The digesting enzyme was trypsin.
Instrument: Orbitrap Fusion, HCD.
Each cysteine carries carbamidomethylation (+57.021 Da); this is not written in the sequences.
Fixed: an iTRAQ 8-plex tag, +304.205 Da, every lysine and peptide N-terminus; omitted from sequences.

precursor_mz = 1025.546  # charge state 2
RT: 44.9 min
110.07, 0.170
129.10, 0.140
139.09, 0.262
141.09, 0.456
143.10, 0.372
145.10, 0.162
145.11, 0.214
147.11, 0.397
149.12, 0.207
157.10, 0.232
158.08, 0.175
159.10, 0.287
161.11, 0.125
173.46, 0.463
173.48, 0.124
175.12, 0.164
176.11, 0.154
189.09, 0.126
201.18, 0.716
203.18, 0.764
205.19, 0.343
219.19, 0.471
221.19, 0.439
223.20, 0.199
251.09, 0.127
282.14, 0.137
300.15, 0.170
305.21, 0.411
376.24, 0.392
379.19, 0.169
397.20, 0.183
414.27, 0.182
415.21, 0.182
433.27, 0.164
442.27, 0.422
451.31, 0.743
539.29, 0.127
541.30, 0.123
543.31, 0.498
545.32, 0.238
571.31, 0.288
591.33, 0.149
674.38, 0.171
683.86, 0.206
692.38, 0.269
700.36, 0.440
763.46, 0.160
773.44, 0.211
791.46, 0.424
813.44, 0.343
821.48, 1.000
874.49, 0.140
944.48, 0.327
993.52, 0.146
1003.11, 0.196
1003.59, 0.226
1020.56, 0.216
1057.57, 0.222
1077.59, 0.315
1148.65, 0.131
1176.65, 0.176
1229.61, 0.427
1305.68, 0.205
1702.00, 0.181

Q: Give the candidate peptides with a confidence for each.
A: {"HEELMLGDPCLK": "high, 99%"}

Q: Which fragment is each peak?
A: 451.31 is y1; 821.48 is y4; 993.52 is y6; 442.27 is b1; 571.31 is b2; 700.36 is b3; 813.44 is b4; 944.48 is b5; 1057.57 is b6; 1229.61 is b8; 414.27 is a1; 543.31 is a2; 110.07 is Imm-H

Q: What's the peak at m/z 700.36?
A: That's b3 at m/z 700.36, in other words the first 3 residues (HEE), charge 1+.

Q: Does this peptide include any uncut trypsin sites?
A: There are none.

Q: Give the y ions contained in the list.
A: y1, y4 and y6.